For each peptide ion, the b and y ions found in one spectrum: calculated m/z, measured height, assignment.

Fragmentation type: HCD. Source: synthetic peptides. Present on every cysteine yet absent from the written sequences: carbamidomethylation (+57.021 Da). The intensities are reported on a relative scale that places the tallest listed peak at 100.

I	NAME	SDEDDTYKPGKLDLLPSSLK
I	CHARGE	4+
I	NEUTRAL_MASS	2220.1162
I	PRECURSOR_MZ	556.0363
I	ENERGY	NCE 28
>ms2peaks
147.113,13 = y1
203.066,45 = b2
266.160,10 = y5++
332.109,6 = b3
531.314,55 = y5
553.994,5 = y15+++
592.336,4 = y16+++
630.679,26 = y17+++
634.385,22 = y12++
644.398,9 = y6
673.693,100 = y18+++
698.432,8 = y13++
712.035,49 = y19+++
757.482,10 = y7
779.964,5 = y14++
789.370,8 = b14++
830.488,6 = y15++
872.509,8 = y8
888.001,7 = y16++
945.515,7 = y17++
END

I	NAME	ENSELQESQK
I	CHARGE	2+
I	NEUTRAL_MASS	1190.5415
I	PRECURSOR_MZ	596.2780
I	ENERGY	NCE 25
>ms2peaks
147.113,90 = y1
244.093,25 = b2
362.203,24 = y3
491.246,61 = y4
619.305,100 = y5
732.389,53 = y6
861.431,22 = y7
948.463,67 = y8
END

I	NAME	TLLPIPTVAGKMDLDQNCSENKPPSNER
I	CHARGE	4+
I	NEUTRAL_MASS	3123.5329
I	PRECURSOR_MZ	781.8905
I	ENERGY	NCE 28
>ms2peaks
175.119,5 = y1
215.139,77 = b2
328.223,10 = b3
350.175,4 = y6++
414.222,2 = y7++
471.244,3 = y8++
602.289,4 = y5
699.342,39 = y6
716.318,2 = y12++
764.011,5 = y20+++
780.347,7 = y13++
797.034,6 = y21+++
827.437,3 = y7
830.716,4 = y22+++
837.860,3 = y14++
863.067,100 = y23+++
894.402,6 = y15++
900.762,6 = y24+++
933.113,25 = y25+++
941.480,2 = y8
951.916,4 = y16++
970.808,12 = y26+++
1017.436,10 = y17++
1081.484,4 = y18++
1109.994,10 = y19++
1145.513,11 = y20++
1157.555,3 = y10
1195.047,2 = y21++
1245.571,2 = y22++
1294.097,23 = y23++
END

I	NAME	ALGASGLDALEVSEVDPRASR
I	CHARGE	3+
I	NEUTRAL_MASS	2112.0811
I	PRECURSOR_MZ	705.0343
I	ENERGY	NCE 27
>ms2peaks
175.119,9 = y1
185.128,41 = b2
242.150,42 = b3
293.675,28 = y5++
313.187,17 = b4
457.241,7 = b6
508.760,9 = y9++
558.294,9 = y10++
586.342,56 = y5
622.815,15 = y11++
679.357,14 = y12++
685.352,10 = b8
714.876,33 = y13++
772.389,57 = y14++
828.931,16 = y15++
857.442,52 = y16++
900.958,77 = y17++
936.477,23 = y18++
964.987,100 = y19++
END

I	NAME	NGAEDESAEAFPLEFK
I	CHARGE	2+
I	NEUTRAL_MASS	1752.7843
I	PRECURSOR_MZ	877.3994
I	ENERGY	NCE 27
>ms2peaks
147.113,11 = y1
172.072,28 = b2
243.109,42 = b3
294.181,21 = y2
372.151,13 = b4
423.224,9 = y3
487.178,10 = b5
536.308,3 = y4
616.221,8 = b6
633.361,100 = y5
703.253,4 = b7
774.290,4 = b8
780.429,32 = y6
851.466,30 = y7
903.333,7 = b9
974.370,9 = b10
980.509,28 = y8
1051.546,27 = y9
1121.438,5 = b11
1138.578,39 = y10
1267.620,19 = y11
1382.647,30 = y12
1511.690,23 = y13
END

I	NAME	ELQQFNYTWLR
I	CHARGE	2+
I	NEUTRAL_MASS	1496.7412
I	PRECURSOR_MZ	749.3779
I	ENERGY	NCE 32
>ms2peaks
175.119,25 = y1
243.134,11 = b2
288.203,16 = y2
371.193,11 = b3
474.282,31 = y3
499.251,4 = b4
575.330,36 = y4
628.315,6 = y9++
738.393,39 = y5
852.436,73 = y6
999.505,100 = y7
1127.563,79 = y8
1255.622,26 = y9
END